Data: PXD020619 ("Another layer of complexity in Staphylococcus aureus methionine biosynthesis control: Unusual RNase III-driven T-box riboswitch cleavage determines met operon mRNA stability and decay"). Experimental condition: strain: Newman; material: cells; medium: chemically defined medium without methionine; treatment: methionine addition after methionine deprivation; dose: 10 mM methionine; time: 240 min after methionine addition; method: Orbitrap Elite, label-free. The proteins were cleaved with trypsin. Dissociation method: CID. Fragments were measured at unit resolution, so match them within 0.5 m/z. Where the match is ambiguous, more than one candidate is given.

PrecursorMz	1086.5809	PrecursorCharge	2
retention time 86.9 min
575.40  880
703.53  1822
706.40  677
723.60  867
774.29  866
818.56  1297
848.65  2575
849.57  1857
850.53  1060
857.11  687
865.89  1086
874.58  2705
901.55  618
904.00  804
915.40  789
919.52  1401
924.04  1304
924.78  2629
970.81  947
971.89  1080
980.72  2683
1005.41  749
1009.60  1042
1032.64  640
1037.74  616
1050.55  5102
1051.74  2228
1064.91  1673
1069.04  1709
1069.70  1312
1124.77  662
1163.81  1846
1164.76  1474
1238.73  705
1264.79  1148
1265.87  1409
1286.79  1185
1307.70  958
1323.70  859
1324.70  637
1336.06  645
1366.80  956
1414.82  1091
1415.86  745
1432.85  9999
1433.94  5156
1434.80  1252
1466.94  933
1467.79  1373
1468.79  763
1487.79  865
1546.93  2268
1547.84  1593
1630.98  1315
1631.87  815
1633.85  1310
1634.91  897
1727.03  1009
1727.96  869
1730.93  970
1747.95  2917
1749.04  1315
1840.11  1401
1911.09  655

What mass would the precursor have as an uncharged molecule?
2171.147 Da; that is (m/z − 1.00728) times 2.

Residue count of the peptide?
The peptide has 20 residues.

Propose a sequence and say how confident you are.
VILVNSNPATIMTDKEIADK
Probability correct: 99%
Alternative assignments: none

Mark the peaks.
575.40  y5
703.53  y6
723.60  b7-NH3
774.29  y14^2
818.56  y7
874.58  y16^2
901.55  y8-H2O
919.52  y8
924.04  y17^2
980.72  y18^2
1009.60  b10
1032.64  y9-H2O
1050.55  y9
1051.74  y9 M+1
1163.81  y10
1164.76  y10 M+1
1264.79  y11
1414.82  y13-H2O
1432.85  y13
1433.94  y13 M+1
1546.93  y14
1547.84  y14 M+1
1633.85  y15
1634.91  y15 M+1
1727.03  b16
1727.96  b16 M+1
1730.93  y16-NH3
1747.95  y16
1749.04  y16 M+1
1840.11  b17
1911.09  b18

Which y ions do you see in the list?
y5, y6, y7, y8, y9, y10, y11, y13, y14, y15, y16, y17 and y18.